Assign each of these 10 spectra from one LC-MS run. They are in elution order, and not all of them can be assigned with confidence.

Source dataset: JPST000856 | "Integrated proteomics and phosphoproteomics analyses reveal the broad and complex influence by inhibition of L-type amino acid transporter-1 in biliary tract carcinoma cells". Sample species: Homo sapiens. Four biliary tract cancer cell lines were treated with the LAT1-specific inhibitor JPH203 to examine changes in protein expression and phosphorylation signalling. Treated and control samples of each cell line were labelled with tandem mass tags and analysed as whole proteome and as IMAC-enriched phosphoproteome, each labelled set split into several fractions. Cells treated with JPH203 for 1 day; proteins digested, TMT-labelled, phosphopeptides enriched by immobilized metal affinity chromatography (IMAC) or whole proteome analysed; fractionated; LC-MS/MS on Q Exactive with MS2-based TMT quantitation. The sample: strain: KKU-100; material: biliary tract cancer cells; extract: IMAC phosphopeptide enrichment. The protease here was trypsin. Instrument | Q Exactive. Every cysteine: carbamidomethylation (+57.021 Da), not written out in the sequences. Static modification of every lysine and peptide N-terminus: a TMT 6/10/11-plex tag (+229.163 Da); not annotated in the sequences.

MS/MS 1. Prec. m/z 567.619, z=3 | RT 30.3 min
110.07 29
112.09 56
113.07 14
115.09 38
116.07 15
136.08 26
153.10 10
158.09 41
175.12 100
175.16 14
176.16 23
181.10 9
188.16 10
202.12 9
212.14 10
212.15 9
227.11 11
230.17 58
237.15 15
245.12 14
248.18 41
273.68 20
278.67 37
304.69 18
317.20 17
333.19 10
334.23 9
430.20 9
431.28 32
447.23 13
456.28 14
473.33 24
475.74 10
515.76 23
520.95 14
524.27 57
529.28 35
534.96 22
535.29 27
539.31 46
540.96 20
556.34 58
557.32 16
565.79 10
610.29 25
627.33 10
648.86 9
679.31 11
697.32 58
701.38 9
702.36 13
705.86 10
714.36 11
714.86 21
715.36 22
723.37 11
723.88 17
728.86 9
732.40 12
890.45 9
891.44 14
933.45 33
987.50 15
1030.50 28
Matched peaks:
175.12 → y1+
333.19 → y3+
447.23 → y4+
610.29 → y5+
697.32 → y6+
475.74 → y8++
524.27 → y9++
317.20 → b1+
237.15 → b2++
158.09 → y1-NH3+
245.12 → y2-NH3+
430.20 → y4-NH3+
679.31 → y6-H2O+
933.45 → y8-NH3+
1030.50 → y9-NH3+
515.76 → y9-NH3++
565.79 → y10-H3PO4++
456.28 → b2-NH3+
556.34 → b3-H3PO4+
278.67 → b3-H3PO4++
987.50 → b6-NH3+
534.96 → precursor-H3PO4+++
112.09 → Imm-R-NH3
136.08 → Imm-Y
230.17 → cleaved tag
535.29 → precursor-H3PO4+++ 13C
Hits:
  SRT[+79.9663]PPRSYNASR [secure, 99%]
Cleavages seen: 9 of 11

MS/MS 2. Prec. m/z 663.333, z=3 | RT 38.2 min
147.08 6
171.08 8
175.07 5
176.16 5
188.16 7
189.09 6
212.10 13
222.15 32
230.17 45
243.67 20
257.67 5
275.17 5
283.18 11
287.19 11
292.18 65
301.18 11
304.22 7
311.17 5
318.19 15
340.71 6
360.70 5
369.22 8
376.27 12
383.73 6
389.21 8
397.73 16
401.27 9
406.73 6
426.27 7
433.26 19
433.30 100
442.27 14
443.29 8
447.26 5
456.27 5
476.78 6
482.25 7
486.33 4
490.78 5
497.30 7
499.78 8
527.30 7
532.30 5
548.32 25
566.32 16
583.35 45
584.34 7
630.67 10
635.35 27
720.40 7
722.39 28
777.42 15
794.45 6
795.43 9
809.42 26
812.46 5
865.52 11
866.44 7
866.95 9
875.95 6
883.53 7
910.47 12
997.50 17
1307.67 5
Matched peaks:
376.27 → y1+
433.30 → y2+
548.32 → y3+
635.35 → y4+
722.39 → y5+
809.42 → y6+
910.47 → y7+
997.50 → y8+
1307.67 → y12+
287.19 → b1+
443.29 → b2+
222.15 → b2++
257.67 → b3++
426.27 → b2-NH3+
497.30 → b3-NH3+
583.35 → b4-H3PO4+
292.18 → b4-H3PO4++
340.71 → b5-H3PO4++
369.22 → b6-H3PO4++
794.45 → b7-H3PO4+
397.73 → b7-H3PO4++
447.26 → b8-H3PO4++
490.78 → b9-H3PO4++
486.33 → a3+
630.67 → precursor-H3PO4+++
147.08 → SS-CO internal
171.08 → ST-H2O internal
175.07 → SS internal
189.09 → ST internal
212.10 → PGG internal
311.17 → PGGV internal
230.17 → cleaved tag
Hits:
  GRAS[+79.9663]PGGVSTSSSDGK [secure, 99%]
Cleavages seen: 12 of 15

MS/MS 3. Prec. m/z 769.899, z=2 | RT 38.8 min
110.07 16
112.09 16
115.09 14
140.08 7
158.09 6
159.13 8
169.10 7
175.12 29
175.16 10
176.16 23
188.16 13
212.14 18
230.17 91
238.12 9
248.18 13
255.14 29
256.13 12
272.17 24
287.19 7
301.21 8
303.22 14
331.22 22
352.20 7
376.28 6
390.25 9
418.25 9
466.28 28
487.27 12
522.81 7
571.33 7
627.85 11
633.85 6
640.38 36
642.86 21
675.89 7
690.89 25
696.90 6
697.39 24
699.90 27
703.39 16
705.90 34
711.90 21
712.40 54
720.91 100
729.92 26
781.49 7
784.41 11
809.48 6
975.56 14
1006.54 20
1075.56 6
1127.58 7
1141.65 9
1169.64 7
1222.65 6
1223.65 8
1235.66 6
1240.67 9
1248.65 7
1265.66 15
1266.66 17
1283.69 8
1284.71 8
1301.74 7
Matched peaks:
175.12 → y1+
272.17 → y2+
640.38 → y6+
331.22 → b1+
418.25 → b2+
158.09 → y1-NH3+
255.14 → y2-NH3+
487.27 → b3-H3PO4+
1169.64 → b10-H3PO4+
633.85 → b11-H3PO4++
303.22 → a1+
390.25 → a2+
720.91 → precursor-H3PO4++
238.12 → PAS-H2O internal
256.13 → PAS internal
112.09 → Imm-R-NH3
230.17 → cleaved tag
Hits:
  TSS[+79.9663]ASRPASLPR [uncertain, 50%]
  TSSAS[+79.9663]RPASLPR [uncertain, 45%]
Same sequence; the site is what is uncertain.

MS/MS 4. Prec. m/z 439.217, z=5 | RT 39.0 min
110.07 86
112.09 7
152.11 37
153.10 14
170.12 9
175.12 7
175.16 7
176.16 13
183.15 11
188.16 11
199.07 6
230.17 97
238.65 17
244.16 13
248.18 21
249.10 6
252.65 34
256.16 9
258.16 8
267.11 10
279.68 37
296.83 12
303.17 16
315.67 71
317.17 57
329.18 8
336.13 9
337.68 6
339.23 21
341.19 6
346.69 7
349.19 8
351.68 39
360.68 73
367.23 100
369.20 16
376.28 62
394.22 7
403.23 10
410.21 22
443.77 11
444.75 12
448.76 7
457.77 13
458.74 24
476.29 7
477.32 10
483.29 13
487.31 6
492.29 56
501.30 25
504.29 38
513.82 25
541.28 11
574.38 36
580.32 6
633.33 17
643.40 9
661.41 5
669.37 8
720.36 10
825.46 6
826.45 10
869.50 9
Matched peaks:
376.28 → y1+
477.32 → y2+
574.38 → y3+
541.28 → y7++
367.23 → b1+
504.29 → b2+
252.65 → b2++
633.33 → b3+
317.17 → b3++
720.36 → b4+
360.68 → b4++
643.40 → y4-H3PO4+
443.77 → y6-H3PO4++
492.29 → y7-H3PO4++
351.68 → b4-H2O++
458.74 → b6-H3PO4++
339.23 → a1+
476.29 → a2+
249.10 → HE-H2O internal
267.11 → HE internal
341.19 → PSR internal
110.07 → Imm-H
112.09 → Imm-R-NH3
230.17 → cleaved tag
Hits:
  HHESIT[+79.9663]PPSRS[+79.9663]PTK [favoured, 65%]
  HHESIT[+79.9663]PPS[+79.9663]RSPTK [outside chance, 30%]
Same sequence; the site is what is uncertain.

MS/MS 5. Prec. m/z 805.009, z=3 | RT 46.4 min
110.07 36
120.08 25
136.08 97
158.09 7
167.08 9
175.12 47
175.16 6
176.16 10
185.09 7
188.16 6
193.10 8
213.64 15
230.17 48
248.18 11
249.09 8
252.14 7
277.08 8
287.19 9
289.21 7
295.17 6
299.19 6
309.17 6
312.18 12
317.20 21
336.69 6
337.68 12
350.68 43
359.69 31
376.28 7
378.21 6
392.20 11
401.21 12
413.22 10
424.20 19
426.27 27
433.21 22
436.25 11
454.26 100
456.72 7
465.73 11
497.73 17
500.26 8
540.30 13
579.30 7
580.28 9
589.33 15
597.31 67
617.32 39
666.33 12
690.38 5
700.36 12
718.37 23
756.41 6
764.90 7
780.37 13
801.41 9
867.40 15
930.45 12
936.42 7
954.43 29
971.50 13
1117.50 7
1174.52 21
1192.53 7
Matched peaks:
175.12 → y1+
312.18 → y2+
413.22 → y3+
500.26 → y4+
597.31 → y5+
317.20 → b1+
454.26 → b2+
617.32 → b3+
309.17 → b3++
718.37 → b4+
359.69 → b4++
433.21 → b5++
497.73 → b6++
158.09 → y1-NH3+
579.30 → y5-H2O+
580.28 → y5-NH3+
666.33 → y6-H3PO4+
780.37 → y7-H3PO4+
867.40 → y8-H3PO4+
954.43 → y9-H3PO4+
1117.50 → y10-H3PO4+
1174.52 → y11-H3PO4+
436.25 → b2-H2O+
700.36 → b4-H2O+
350.68 → b4-H2O++
801.41 → b5-CH4SO+
424.20 → b5-H2O++
930.45 → b6-CH4SO+
289.21 → a1+
426.27 → a2+
589.33 → a3+
690.38 → a4+
167.08 → PS-H2O internal
185.09 → PS internal
249.09 → TM[+15.9949] internal
277.08 → M[+15.9949]E internal
110.07 → Imm-H
120.08 → Imm-F
136.08 → Imm-Y
230.17 → cleaved tag
Hits:
  SHYTM[+15.9949]EFGYSSNS[+79.9663]PSTHR [secure, 99%]
Cleavages seen: 11 of 17

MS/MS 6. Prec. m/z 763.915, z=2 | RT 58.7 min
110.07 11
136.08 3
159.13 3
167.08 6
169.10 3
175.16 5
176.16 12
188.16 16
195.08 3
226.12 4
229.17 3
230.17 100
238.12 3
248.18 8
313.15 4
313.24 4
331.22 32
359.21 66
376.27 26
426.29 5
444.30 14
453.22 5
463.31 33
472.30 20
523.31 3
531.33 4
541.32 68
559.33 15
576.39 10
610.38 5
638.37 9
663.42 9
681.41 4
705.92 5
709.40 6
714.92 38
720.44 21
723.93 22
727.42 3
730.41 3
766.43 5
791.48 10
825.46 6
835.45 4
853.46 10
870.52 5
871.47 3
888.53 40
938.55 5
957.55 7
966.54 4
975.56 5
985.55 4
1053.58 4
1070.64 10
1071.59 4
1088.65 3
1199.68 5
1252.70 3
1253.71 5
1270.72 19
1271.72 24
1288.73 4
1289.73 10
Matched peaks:
376.27 → y1+
463.31 → y2+
576.39 → y3+
663.42 → y4+
720.44 → y5+
791.48 → y6+
888.53 → y7+
359.21 → b1+
472.30 → b2+
870.52 → y7-H2O+
957.55 → y8-H3PO4+
1070.64 → y9-H3PO4+
541.32 → b3-H3PO4+
638.37 → b4-H3PO4+
709.40 → b5-H3PO4+
766.43 → b6-H3PO4+
853.46 → b7-H3PO4+
966.54 → b8-H3PO4+
1053.58 → b9-H3PO4+
331.22 → a1+
444.30 → a2+
714.92 → precursor-H3PO4++
169.10 → PA internal
226.12 → PAG internal
313.15 → PAGS internal
230.17 → cleaved tag
Hits:
  ELS[+79.9663]PAGSISK [secure, 99%]
Cleavages seen: 9 of 9

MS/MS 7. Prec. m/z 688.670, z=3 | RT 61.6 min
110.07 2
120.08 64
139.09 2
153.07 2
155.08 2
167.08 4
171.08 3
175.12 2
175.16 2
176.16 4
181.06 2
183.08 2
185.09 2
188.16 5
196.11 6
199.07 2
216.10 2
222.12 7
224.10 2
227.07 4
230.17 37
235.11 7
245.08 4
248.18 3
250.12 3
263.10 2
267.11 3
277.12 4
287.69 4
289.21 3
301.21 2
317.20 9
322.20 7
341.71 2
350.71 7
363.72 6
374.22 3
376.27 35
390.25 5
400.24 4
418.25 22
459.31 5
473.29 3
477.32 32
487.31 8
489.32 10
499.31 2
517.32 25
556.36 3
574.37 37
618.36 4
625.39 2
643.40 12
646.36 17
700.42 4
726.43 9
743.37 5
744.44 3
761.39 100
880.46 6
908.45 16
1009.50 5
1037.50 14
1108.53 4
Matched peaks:
376.27 → y1+
477.32 → y2+
574.37 → y3+
287.69 → y3++
317.20 → b1+
418.25 → b2+
517.32 → b3+
646.36 → b4+
761.39 → b5+
908.45 → b6+
1037.50 → b7+
1108.53 → b8+
459.31 → y2-H2O+
556.36 → y3-H2O+
643.40 → y4-H3PO4+
322.20 → y4-H3PO4++
744.44 → y5-H3PO4+
400.24 → b2-H2O+
499.31 → b3-H2O+
743.37 → b5-H2O+
289.21 → a1+
390.25 → a2+
489.32 → a3+
618.36 → a4+
880.46 → a6+
1009.50 → a7+
216.10 → NT internal
227.07 → ED-H2O internal
235.11 → DF-CO internal
245.08 → ED internal
263.10 → DF internal
277.12 → FE internal
120.08 → Imm-F
230.17 → cleaved tag
Hits:
  STVEDFEANTS[+79.9663]PTK [secure, 99%]
Cleavages seen: 11 of 13

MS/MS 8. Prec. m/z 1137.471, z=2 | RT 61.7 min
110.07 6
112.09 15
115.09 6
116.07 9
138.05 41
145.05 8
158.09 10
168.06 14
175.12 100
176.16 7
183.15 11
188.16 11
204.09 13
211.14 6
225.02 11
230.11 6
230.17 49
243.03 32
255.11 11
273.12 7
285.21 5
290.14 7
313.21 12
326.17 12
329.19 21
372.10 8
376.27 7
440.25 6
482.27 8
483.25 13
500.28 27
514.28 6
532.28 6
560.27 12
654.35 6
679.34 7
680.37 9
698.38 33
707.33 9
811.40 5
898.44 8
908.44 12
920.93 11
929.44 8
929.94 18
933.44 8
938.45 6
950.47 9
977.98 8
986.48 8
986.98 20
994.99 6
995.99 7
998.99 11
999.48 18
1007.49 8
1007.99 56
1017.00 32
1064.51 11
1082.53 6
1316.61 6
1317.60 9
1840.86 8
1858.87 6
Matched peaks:
175.12 → y1+
290.14 → y2+
500.28 → y4+
698.38 → y6+
158.09 → y1-NH3+
273.12 → y2-NH3+
482.27 → y4-H2O+
483.25 → y4-NH3+
680.37 → y6-H2O+
898.44 → y8-H3PO4+
1082.53 → y10-H3PO4+
326.17 → PLD internal
112.09 → Imm-R-NH3
230.17 → cleaved tag
Hits:
  M[+15.9949]S[+79.9663]CFSRPSMS[+79.9663]PTPLDR [uncertain, 45%]
  M[+15.9949]SCFS[+79.9663]RPSMS[+79.9663]PTPLDR [outside chance, 30%]
  M[+15.9949]S[+79.9663]CFSRPSMSPT[+79.9663]PLDR [outside chance, 5%]
Same sequence; the site is what is uncertain.

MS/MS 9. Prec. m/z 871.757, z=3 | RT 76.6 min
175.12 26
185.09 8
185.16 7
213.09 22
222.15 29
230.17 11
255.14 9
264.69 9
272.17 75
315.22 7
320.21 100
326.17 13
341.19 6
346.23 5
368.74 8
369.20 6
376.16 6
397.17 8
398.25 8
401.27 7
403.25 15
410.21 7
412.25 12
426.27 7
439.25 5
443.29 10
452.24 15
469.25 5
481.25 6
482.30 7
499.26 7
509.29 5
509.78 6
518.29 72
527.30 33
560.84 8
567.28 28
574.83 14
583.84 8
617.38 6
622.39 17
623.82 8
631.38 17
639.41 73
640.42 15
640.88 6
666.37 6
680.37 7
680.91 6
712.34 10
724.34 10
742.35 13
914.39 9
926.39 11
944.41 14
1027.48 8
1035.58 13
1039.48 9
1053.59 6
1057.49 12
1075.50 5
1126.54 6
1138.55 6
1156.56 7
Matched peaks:
175.12 → y1+
272.17 → y2+
443.29 → b2+
222.15 → b2++
369.20 → b4++
567.28 → b8++
623.82 → b9++
680.37 → b10++
255.14 → y2-NH3+
341.19 → y3-H3PO4+
499.26 → y5-H3PO4+
742.35 → y7-H3PO4+
944.41 → y9-H3PO4+
1057.49 → y10-H3PO4+
1156.56 → y11-H3PO4+
426.27 → b2-NH3+
639.41 → b4-H3PO4+
320.21 → b4-H3PO4++
368.74 → b5-H3PO4++
412.25 → b6-H3PO4++
452.24 → b6-H2O++
1035.58 → b8-H3PO4+
518.29 → b8-H3PO4++
574.83 → b9-H3PO4++
631.38 → b10-H3PO4++
680.91 → b11-H3PO4++
185.09 → PS internal
213.09 → PD internal
326.17 → PDI internal
397.17 → PSPD internal
439.25 → PDII internal
230.17 → cleaved tag
Hits:
  GRLT[+79.9663]PSPDIIVLSDNEASS[+79.9663]PR [probable, 95%]
Cleavages seen: 7 of 20

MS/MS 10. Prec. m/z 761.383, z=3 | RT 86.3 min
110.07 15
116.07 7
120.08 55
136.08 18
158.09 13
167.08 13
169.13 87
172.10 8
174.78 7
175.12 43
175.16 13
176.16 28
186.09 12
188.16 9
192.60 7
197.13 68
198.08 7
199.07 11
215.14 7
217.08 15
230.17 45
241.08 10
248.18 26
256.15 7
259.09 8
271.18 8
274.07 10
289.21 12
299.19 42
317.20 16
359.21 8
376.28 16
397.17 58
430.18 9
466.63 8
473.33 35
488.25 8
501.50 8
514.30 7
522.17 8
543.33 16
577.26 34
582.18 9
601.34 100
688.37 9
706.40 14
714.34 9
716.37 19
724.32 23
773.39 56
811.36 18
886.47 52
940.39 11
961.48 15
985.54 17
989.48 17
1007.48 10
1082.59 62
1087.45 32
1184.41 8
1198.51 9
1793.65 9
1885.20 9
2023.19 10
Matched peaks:
175.12 → y1+
601.34 → y5+
716.37 → y6+
773.39 → y7+
886.47 → y8+
985.54 → y9+
1082.59 → y10+
397.17 → b1+
1087.45 → b7+
158.09 → y1-NH3+
271.18 → y2-NH3+
577.26 → b3-H2O+
724.32 → b4-H2O+
811.36 → b5-H2O+
940.39 → b6-H2O+
989.48 → b7-H3PO4+
169.13 → PV-CO internal
186.09 → GQ internal
197.13 → PV internal
199.07 → SE-H2O internal
217.08 → SE internal
241.08 → EE-H2O internal
259.09 → EE internal
120.08 → Imm-F
230.17 → cleaved tag
Hits:
  S[+79.9663]PTFSEELPVLGDGQQLR [secure, 98%]
Cleavages seen: 9 of 17